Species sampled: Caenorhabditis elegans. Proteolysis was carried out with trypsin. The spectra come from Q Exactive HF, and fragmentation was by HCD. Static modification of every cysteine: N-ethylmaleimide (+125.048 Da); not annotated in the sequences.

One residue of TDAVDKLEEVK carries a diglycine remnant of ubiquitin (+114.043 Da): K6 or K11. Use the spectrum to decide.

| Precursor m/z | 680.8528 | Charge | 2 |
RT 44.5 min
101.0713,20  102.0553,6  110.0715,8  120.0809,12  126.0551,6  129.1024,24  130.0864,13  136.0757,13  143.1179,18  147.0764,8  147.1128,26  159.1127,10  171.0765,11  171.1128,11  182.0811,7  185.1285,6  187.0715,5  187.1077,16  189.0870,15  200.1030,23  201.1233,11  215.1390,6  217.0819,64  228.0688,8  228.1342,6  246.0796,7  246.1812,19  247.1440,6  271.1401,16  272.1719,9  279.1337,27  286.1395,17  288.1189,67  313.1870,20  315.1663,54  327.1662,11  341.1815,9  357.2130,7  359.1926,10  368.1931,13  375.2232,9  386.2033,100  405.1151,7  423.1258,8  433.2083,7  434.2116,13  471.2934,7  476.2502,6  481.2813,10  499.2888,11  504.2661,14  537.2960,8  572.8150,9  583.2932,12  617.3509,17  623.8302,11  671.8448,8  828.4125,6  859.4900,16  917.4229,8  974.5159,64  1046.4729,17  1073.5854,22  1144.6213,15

The site of modification is K6; the peptide is TDAVDK(gg)LEEVK. The fragment evidence, y1 at 147.1128, y2 at 246.1812 and y5 at 617.3509, agrees with K6 but not with K11.

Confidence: almost certain
Peaks accounted for: [(288.1189, "b3"), (217.0819, "b2"), (974.5159, "y7"), (147.1128, "y1"), (129.1024, "y1-18"), (1073.5854, "y8"), (246.1812, "y2"), (286.1395, "internal-DAV"), (617.3509, "y5"), (859.4900, "y6"), (1144.6213, "y9"), (189.0870, "a2"), (504.2661, "y4"), (130.0864, "y1-17"), (375.2232, "y3"), (572.8150, "y9^2"), (537.2960, "y8^2"), (671.8448, "precursor-18^2"), (357.2130, "y3-18"), (102.0553, "immonium E")]